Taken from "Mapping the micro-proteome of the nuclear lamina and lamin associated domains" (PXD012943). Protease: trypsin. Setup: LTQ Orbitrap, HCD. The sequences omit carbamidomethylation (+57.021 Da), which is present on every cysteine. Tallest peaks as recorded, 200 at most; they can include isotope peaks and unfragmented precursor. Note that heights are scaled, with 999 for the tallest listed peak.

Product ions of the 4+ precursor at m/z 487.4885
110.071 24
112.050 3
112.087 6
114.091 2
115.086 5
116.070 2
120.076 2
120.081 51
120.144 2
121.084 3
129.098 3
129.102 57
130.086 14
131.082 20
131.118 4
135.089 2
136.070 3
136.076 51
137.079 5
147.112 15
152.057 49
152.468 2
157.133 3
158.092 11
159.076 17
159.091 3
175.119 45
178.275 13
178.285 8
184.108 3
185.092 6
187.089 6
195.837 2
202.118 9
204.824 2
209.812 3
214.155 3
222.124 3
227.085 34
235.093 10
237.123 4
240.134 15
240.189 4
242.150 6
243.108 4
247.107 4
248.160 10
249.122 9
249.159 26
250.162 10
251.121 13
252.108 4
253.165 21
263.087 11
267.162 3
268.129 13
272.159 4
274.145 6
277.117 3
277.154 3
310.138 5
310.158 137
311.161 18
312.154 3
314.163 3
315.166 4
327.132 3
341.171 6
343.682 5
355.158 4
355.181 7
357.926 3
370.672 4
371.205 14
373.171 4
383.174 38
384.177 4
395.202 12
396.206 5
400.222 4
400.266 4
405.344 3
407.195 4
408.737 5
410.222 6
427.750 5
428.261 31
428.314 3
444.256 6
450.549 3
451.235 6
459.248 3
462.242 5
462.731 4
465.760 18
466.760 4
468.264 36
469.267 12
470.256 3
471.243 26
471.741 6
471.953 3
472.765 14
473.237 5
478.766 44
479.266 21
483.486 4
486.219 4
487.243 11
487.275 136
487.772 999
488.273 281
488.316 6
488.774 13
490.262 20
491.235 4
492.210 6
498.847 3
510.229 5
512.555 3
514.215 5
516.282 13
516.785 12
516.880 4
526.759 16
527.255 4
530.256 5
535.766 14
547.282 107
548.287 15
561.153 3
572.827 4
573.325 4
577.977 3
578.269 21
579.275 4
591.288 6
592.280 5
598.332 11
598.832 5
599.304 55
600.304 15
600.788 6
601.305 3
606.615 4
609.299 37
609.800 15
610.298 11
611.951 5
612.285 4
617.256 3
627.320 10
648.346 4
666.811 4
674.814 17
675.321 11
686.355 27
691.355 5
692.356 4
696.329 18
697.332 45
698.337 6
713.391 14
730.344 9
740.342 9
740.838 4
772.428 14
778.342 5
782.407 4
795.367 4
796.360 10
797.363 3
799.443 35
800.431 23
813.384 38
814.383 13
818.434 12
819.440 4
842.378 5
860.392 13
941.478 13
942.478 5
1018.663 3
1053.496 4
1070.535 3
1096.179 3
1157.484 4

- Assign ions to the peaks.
  147.112: y1 +K; 248.160: y2 +T; 490.262: y4 +NQ; 627.320: y5 +H; 314.163: y5(2+); 813.384: y7 +GE; 407.195: y7(2+); 941.478: y8 +K; 471.243: y8(2+); 535.766: y9(2+) +E; 609.299: y10(2+) +F; 674.814: y11(2+) +M; 740.342: y12(2+) +M; 370.672: y12(4+); 611.951: y13(3+) +K[+226.0776]; 468.264: b2 +LK[+226.0776]; 599.304: b3 +M; 730.344: b4 +M; 129.102: y1-H2O; 130.086: y1-NH3; 116.070: y2-NH3(2+); 473.237: y4-NH3; 237.123: y4-NH3(2+); 795.367: y7-H2O; 796.360: y7-NH3; 462.242: y8-H2O(2+); 462.731: y8-NH3(2+); 1053.496: y9-NH3; 526.759: y9-H2O(2+); 600.788: y10-NH3(2+); 451.235: b2-NH3; 860.392: b5-NH3; 315.166: internal-EKG; 617.256: internal-K[+226.0776]MM; 110.071: H immonium; 120.081: F immonium; 121.084: F immonium isotope; 469.267: b2 isotope; 471.741: y8(2+) isotope; 527.255: y9-H2O(2+) isotope; 600.304: b3 isotope; 601.305: b3 2nd isotope; 609.800: y10(2+) isotope; 610.298: y10(2+) 2nd isotope; 612.285: y13(3+) isotope; 675.321: y11(2+) isotope; 740.838: y12(2+) isotope; 797.363: y7-NH3 isotope; 814.383: y7 isotope; 942.478: y8 isotope

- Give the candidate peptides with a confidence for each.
  LK[+226.0776]MMFEKGEHNQTK
How sure: strong
Not ruled out: none in contention